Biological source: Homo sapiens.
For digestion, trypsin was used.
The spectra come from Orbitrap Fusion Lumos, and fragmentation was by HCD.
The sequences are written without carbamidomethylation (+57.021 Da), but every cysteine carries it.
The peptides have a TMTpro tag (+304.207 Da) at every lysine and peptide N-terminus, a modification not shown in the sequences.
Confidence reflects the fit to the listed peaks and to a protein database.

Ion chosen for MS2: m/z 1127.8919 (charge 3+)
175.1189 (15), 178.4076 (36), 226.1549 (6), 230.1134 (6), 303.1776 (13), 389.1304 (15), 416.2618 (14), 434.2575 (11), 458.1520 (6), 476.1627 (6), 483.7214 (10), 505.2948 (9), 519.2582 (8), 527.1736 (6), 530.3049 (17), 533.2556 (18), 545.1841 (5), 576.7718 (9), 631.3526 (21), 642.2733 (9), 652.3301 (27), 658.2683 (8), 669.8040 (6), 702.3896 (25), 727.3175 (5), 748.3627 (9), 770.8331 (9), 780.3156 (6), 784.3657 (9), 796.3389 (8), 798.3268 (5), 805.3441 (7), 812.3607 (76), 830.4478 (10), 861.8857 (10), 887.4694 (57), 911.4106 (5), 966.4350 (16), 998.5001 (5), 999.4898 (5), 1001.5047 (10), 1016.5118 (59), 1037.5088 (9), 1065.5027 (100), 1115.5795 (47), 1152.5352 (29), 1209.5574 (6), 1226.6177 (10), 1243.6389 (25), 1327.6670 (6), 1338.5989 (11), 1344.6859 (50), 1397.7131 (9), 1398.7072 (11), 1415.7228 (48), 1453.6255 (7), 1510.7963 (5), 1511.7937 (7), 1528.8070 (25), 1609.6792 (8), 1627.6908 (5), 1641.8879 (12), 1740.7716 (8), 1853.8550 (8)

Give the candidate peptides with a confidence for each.
1. EAM[Oxidation]CPGVSGEDSSLLLATQVEGQATNLQR [99%]

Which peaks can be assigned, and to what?
1065.5027 is b7, 812.3607 is b4, 1016.5118 is y9, 887.4694 is y8, 1344.6859 is y12, 1415.7228 is y13, 1115.5795 is y10, 1152.5352 is b8, 652.3301 is b3, 1528.8070 is y14, 1243.6389 is y11, 702.3896 is y6, 631.3526 is y5, 530.3049 is y4, 966.4350 is b6, 389.1304 is SGED internal, 175.1189 is y1, 416.2618 is y3, 303.1776 is y2, 1641.8879 is y15, 1338.5989 is b10, 1398.7072 is y13-NH3, 434.2575 is b1, 1001.5047 is b7-CH4SO, 830.4478 is y7, 1226.6177 is y11-NH3, 1397.7131 is y13-H2O, 1037.5088 is a7, 505.2948 is b2, 748.3627 is b4-CH4SO, 784.3657 is a4, 1609.6792 is b13-H2O, 1853.8550 is b15, 1740.7716 is b14, 1453.6255 is b11, 1511.7937 is y14-NH3, 230.1134 is TQ internal, 1209.5574 is b9, 476.1627 is AM[Oxidation]CP internal, 1327.6670 is y12-NH3, 999.4898 is y9-NH3, 1627.6908 is b13, 998.5001 is y9-H2O, 1510.7963 is y14-H2O

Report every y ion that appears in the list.
y1, y2, y3, y4, y5, y6, y7, y8, y9, y10, y11, y12, y13, y14 and y15.